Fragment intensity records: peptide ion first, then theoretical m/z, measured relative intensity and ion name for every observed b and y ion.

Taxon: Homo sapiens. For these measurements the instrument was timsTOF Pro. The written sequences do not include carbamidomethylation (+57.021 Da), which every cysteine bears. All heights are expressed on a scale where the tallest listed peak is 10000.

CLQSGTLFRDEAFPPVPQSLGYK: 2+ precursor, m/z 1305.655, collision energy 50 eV
367.198 | 10000 y3,
792.425 | 9189 y7,
1063.535 | 3242 b9,
1178.562 | 6216 b10,
1307.605 | 10000 b11,
1525.710 | 6758 b13

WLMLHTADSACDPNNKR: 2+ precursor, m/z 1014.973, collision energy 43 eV
300.171 | 5186 b2,
544.295 | 7964 b4,
628.353 | 9814 y5,
681.354 | 5000 b5,
903.410 | 5000 y7,
968.466 | 5000 b8,
1055.498 | 5000 b9,
1061.479 | 4260 y9,
1176.506 | 10000 y10,
1247.543 | 8149 y11

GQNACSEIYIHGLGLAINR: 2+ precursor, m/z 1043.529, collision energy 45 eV
300.130 | 7461 b3,
402.246 | 7144 y3,
473.283 | 9521 y4,
586.367 | 3967 y5,
618.230 | 4761 b6,
643.389 | 7144 y6,
813.494 | 6665 y8,
860.357 | 9521 b8,
950.553 | 10000 y9,
1063.637 | 6509 y10,
1136.504 | 1904 b10,
1226.700 | 9204 y11,
1273.563 | 7144 b11,
1468.827 | 3491 y13

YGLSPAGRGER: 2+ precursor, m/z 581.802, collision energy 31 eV
221.092 | 9102 b2,
334.176 | 5845 b3,
518.261 | 5732 b5,
574.306 | 10000 y5,
802.421 | 2472 b8,
829.427 | 3372 y8,
942.512 | 9214 y9,
999.533 | 3484 y10

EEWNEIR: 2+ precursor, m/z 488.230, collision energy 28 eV
259.092 | 4443 b2,
288.203 | 10000 y2,
417.246 | 8032 y3,
559.215 | 5215 b4,
688.257 | 2905 b5,
717.368 | 6582 y5,
801.341 | 2563 b6,
846.410 | 2307 y6

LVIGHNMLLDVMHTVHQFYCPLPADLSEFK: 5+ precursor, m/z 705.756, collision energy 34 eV
213.160 | 3535 b2,
294.181 | 2761 y2,
383.207 | 1271 b7^2+,
439.749 | 1879 b8^2+,
453.732 | 3481 y8^2+,
510.256 | 3591 y4,
510.274 | 1768 y9^2+,
520.324 | 2708 b5,
623.340 | 1547 y5,
634.367 | 1215 b6,
737.389 | 1824 b13^2+,
738.367 | 2487 y6,
765.408 | 552 b7,
787.913 | 1492 b14^2+,
809.404 | 1658 y7,
878.492 | 1381 b8,
905.976 | 1603 b16^2+,
906.457 | 10000 y8,
970.006 | 2651 b17^2+,
991.576 | 1326 b9,
1043.540 | 1326 b18^2+,
1116.594 | 552 y10,
1205.087 | 552 b20^2+,
1205.671 | 3093 b11,
1276.624 | 552 y11

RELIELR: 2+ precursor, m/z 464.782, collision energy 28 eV
286.151 | 2617 b2,
288.203 | 4187 y2,
399.235 | 1802 b3,
417.246 | 2355 y3,
512.319 | 2500 b4,
530.330 | 1337 y4,
641.362 | 10000 b5,
643.414 | 1656 y5,
754.446 | 291 b6,
772.456 | 3662 y6

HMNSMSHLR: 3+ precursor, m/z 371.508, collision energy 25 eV
256.651 | 2230 y4^2+,
269.107 | 3977 b2,
288.203 | 3755 y2,
365.687 | 1821 y6^2+,
383.150 | 1599 b3,
425.262 | 7734 y3,
470.182 | 1487 b4,
512.294 | 10000 y4,
601.222 | 1338 b5,
643.334 | 2007 y5,
730.366 | 2045 y6,
844.409 | 1487 y7

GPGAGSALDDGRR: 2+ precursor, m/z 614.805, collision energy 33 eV
212.103 | 6182 b3,
388.242 | 5171 y3,
503.268 | 10000 y4,
611.315 | 3596 b8,
618.295 | 1124 y5,
726.342 | 2585 b9,
841.369 | 4719 b10,
946.470 | 4944 y9,
1054.491 | 4045 b12,
1074.529 | 7305 y11